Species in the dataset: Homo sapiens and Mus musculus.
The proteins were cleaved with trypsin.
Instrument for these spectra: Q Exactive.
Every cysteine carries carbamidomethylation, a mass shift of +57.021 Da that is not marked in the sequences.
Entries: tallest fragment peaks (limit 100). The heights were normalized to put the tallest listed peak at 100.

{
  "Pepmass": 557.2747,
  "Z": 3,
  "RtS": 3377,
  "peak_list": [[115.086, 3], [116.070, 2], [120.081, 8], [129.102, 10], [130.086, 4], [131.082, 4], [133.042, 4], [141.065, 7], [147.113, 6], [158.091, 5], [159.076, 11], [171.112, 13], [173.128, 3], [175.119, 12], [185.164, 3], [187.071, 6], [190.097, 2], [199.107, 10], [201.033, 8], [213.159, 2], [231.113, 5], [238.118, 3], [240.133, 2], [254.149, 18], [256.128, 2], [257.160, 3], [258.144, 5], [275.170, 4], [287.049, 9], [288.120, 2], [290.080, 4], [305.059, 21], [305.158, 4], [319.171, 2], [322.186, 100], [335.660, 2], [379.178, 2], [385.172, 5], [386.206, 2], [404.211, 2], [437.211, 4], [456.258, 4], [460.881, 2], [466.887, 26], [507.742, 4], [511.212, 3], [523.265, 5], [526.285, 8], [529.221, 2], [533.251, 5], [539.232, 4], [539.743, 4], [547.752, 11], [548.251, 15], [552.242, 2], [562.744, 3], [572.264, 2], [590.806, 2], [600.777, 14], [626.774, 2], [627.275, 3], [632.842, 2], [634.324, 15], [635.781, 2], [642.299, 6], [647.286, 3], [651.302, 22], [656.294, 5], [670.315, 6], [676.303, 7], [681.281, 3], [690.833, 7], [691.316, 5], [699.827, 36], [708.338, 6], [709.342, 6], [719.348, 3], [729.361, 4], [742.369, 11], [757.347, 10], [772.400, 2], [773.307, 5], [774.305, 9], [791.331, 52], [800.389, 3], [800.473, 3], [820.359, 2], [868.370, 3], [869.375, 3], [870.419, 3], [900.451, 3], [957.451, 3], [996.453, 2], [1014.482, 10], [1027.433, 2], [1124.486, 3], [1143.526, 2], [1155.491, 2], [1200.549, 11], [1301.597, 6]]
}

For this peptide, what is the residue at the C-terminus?
Lysine (K)

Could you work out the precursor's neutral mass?
The expression (m/z − 1.00728) × 3 evaluates to 1668.802 Da.

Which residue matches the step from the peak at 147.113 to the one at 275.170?
The spacing comes out at 128.057. That corresponds to glutamine (Q), residue mass 128.059.

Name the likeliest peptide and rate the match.
ASLPTGEGSISHEEQK (almost certain, 99%)

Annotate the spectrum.
y1-H2O 129.10 | y1-NH3 130.09 | a2 131.08 | b2-H2O 141.07 | y1 147.11 | b2 159.08 | PTG-H2O internal 238.12 | b3-H2O 254.15 | PTG internal 256.13 | y2-H2O 257.16 | y2-NH3 258.14 | y2 275.17 | TGE internal 288.12 | y5²⁺ 335.66 | y6²⁺ 379.18 | PTGE internal 385.17 | y3-H2O 386.21 | y3 404.21 | y13³⁺ 466.89 | y9²⁺ 507.74 | PTGEGS internal 529.22 | y4 533.25 | y10²⁺ 572.26 | y11²⁺ 600.78 | y12-H2O²⁺ 642.30 | y12²⁺ 651.30 | y5 670.32 | y13-NH3²⁺ 691.32 | y13²⁺ 699.83 | y6 757.35 | y7 870.42 | y8 957.45 | y9 1014.48 | y10 1143.53 | y11 1200.55 | y12 1301.60
Further peaks fit a co-eluting peptide: QFREDDFR, charge 2, m/z 556.76; its peaks: y1 175.12 | y2 322.19 | y3 437.21 | y4 552.24 | b5 676.30 | y5 681.28 | b6 791.33